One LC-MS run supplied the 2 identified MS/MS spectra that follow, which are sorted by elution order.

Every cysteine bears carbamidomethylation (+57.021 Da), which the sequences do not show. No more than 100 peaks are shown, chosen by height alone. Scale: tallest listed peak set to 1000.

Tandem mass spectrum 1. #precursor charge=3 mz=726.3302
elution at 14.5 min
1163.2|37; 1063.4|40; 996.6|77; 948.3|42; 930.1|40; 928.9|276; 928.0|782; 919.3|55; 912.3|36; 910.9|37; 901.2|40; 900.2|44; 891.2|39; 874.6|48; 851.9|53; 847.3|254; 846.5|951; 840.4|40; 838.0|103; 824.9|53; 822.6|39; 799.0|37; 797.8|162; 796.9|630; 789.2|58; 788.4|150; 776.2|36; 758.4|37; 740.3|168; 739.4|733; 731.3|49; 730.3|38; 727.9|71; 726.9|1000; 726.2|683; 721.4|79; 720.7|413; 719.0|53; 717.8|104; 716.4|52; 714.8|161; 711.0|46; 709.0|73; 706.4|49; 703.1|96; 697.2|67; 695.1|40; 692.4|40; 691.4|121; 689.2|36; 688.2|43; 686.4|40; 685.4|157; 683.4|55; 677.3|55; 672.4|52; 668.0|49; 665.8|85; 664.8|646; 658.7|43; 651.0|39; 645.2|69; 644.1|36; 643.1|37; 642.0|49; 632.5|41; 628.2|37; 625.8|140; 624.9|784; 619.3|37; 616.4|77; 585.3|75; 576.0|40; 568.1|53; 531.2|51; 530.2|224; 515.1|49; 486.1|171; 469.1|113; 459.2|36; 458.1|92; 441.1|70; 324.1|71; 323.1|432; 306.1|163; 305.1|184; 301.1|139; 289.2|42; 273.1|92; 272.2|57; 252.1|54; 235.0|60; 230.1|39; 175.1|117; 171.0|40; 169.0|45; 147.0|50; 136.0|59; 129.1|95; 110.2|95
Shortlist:
1) ANHYVN(+0.98)GGDFGNREDQINR - confident
Mods: deamidation on N6 | Calculated monoisotopic mass: 2175.9682 Da | Order not fixed by the main ion series: A1-N2, G7-D9, F10-E14, Q16-I17
Fragment matches: y1 = 175.1; y2 = 289.2; y4 = 530.2; y5 = 645.2; y10++ = 624.9; y13++ = 739.4; y14++ = 796.9; y15++ = 846.5; y16++ = 928.0; y17++ = 996.6; y17+++ = 664.8; b3 = 323.1; b4 = 486.1; b5 = 585.3; b2-NH3 = 169.0; b3-H2O = 305.1; b4-NH3 = 469.1; a4 = 458.1; imm. Y = 136.0; y4 isotope = 531.2

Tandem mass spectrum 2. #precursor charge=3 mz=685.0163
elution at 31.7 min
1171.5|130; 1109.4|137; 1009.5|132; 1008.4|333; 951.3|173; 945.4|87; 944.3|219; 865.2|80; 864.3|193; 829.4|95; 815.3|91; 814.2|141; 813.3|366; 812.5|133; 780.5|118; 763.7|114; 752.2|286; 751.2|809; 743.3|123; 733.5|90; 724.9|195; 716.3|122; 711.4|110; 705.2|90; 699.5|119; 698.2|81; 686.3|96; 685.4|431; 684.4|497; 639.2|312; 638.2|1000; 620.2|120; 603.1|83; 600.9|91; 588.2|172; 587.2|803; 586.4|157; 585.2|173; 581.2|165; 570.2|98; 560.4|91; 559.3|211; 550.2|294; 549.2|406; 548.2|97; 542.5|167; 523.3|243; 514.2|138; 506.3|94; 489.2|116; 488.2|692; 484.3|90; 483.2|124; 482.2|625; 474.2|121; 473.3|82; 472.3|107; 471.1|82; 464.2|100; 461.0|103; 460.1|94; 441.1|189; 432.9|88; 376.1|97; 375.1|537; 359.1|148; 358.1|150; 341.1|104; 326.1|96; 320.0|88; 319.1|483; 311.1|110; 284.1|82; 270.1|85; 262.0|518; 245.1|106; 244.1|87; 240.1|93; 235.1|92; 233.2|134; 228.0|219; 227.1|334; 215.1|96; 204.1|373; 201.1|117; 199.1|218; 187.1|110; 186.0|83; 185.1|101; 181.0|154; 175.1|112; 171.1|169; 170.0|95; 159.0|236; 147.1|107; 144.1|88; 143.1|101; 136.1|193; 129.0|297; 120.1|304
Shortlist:
1) NM(+15.99)IIVPEMTGSIIGVYN(+0.98)GK - confident
Mods: oxidation on M2 and deamidation on N17 | Calculated monoisotopic mass: 2052.0272 Da | Order not fixed by the main ion series: N1-M2, P6-E7, G10-S11
Fragment matches: y1 = 147.1; y2 = 204.1; y3 = 319.1; y4 = 482.2; y5 = 581.2; y6 = 638.2; y7 = 751.2; y8 = 864.3; y10 = 1008.4; y11 = 1109.4; b2 = 262.0; b3 = 375.1; b4 = 488.2; b5 = 587.2; b7 = 813.3; b9++ = 523.3; y1-H2O = 129.0; y4-H2O = 464.2; b3-NH3 = 358.1; b4-NH3 = 471.1; b11-H2O = 1171.5; a5 = 559.3; imm. Y = 136.1; b3 isotope = 376.1; y4 isotope = 483.2; b4 isotope = 489.2; b5 isotope = 588.2; y6 isotope = 639.2; y7 isotope = 752.2; b7 isotope = 814.2; y8 isotope = 865.2; y10 isotope = 1009.5

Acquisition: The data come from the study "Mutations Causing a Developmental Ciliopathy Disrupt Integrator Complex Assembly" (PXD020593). The study covers Drosophila melanogaster and Homo sapiens. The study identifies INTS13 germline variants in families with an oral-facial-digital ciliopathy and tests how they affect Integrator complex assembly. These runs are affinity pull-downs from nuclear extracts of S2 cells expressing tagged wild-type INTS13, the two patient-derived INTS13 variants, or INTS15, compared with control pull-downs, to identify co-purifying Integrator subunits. Sample details: strain: S2. The peptides result from digestion with trypsin. Acquired on Orbitrap Fusion. Expect fragment mass errors of up to 0.5 m/z.